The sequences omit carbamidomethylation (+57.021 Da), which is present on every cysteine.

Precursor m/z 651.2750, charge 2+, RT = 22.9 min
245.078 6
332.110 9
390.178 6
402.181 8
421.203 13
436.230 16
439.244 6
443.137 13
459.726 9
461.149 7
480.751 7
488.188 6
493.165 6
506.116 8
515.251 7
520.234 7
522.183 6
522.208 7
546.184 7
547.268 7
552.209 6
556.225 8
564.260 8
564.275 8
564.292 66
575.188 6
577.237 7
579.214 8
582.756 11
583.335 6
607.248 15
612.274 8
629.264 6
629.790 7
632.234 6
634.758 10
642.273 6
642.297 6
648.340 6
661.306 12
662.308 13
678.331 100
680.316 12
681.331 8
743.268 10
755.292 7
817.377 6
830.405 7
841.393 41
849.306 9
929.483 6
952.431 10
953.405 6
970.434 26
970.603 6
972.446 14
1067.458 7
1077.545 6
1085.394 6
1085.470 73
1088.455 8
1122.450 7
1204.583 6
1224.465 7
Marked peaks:
436.230,y3 +FNR
564.292,y4 +Q
678.331,y5 +N
841.393,y6 +Y
421.203,y6(2+)
970.434,y7 +E
1085.470,y8 +D
332.110,b3 +SED
461.149,b4 +E
547.268,y4-NH3
661.306,y5-NH3
952.431,y7-H2O
953.405,y7-NH3
1067.458,y8-H2O
443.137,b4-H2O
849.306,b7-NH3
642.273,parent-H2O(2+)
245.078,ED internal
390.178,NQF internal
522.183,DEYN internal
Rank 1: SEDEYNQFNR
Certainty: 0.99
Molecular formula: C54H76N16O22 | Precursor mass error: +2.6 ppm | Explained intensity: 56% | Bond coverage: 6 of 9 | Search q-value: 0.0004 | Measured neutral mass: 1300.535 Da | Order not fixed by the main ion series: S1-E2, F8-R10

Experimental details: Organism(s): Adineta vaga. Recorded for this sample: material: whole animal soluble protein extract. Digestion protease: trypsin. Acquisition instrument: timsTOF Pro.